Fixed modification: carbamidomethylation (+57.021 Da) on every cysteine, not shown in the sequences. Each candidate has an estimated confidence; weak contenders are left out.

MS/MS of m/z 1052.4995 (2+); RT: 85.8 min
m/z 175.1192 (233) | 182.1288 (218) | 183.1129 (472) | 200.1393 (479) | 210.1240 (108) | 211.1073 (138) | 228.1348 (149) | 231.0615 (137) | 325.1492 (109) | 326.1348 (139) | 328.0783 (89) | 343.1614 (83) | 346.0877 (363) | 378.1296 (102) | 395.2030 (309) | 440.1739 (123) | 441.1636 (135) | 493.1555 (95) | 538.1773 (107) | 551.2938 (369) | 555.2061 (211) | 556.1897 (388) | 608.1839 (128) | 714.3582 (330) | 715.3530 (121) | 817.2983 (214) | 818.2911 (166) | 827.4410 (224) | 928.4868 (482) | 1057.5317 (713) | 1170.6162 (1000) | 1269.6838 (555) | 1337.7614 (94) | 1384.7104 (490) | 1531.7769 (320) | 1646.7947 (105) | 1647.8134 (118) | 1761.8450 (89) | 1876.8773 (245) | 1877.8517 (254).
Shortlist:
1) QVDDDFDVIETLYGVGYR	99%
Chemical formula: C94H138N22O33
Monoisotopic mass: 2102.9797 Da
Error: +2.3 ppm
Share of listed intensity explained: 82%
Cleavages seen: 14 of 17
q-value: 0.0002
Neutral mass: 2102.984 Da
Interpreted peaks:
1170.6162 y10
1057.5317 y9
1269.6838 y11
1384.7104 y12
928.4868 y8
200.1393 a2
556.1897 b5-NH3
551.2938 y5
346.0877 DDD internal
714.3582 y6
1531.7769 y13
395.2030 y3
175.1192 y1
827.4410 y7
817.2983 b7-H2O
555.2061 b5-H2O
818.2911 b7-NH3
228.1348 b2
326.1348 b3-NH3
211.1073 b2-NH3
231.0615 DD internal
441.1636 b4-NH3
440.1739 b4-H2O
325.1492 b3-H2O
210.1240 b2-H2O
1646.7947 y14
378.1296 DDF internal
493.1555 DDDF internal
1761.8450 y15
343.1614 b3

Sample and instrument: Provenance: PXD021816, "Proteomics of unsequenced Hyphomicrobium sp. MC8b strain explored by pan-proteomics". The sample material stems from Hyphomicrobium sp. MC8b. Experimental condition: strain: MC8b; material: cells; medium: mineral minimal medium; time: exponential phase; genome: PRJEB40967. Proteolytic enzyme: trypsin. The instrument in this experiment was Q Exactive HF.